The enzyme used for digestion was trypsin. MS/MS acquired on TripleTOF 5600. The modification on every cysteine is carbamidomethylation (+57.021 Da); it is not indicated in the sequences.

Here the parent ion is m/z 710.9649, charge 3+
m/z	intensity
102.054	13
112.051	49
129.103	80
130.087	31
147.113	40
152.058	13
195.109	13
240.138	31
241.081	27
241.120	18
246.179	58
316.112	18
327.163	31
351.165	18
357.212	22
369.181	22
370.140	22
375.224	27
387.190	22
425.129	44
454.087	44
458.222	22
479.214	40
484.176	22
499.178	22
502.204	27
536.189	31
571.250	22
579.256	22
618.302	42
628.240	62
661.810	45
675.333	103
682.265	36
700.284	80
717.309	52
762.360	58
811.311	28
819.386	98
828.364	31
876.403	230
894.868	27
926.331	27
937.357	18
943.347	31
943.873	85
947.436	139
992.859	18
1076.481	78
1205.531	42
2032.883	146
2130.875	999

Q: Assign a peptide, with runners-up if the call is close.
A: KEEDS[Phospho]EKEEAGGSGGGEEVK (almost certain, 99%)

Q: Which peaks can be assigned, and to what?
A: 102.054 imm. E, 129.103 y1-H2O+, 130.087 y1-NH3+, 147.113 y1+, 240.138 b2-H2O+, 241.120 b2-NH3+, 246.179 y2+, 316.112 int GEE, 357.212 y3-H2O+, 369.181 b3-H2O+, 375.224 y3+, 387.190 b3+, 458.222 int KEEA, 479.214 b8-H3PO4++, 502.204 b4+, 579.256 b10-H3PO4++, 618.302 y6+, 628.240 b10++, 675.333 y7+, 700.284 b6-H3PO4+, 762.360 y8+, 819.386 y9+, 828.364 b7-H3PO4+, 876.403 y10+, 937.357 y18++, 943.347 b18++, 947.436 y11+, 1076.481 y12+, 1205.531 y13+, 2130.875 p+

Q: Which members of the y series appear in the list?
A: y1, y2, y3, y6, y7, y8, y9, y10, y11, y12, y13 and y18.

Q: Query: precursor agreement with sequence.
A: With a calculated m/z of 710.9619, the error comes to +4.3 ppm.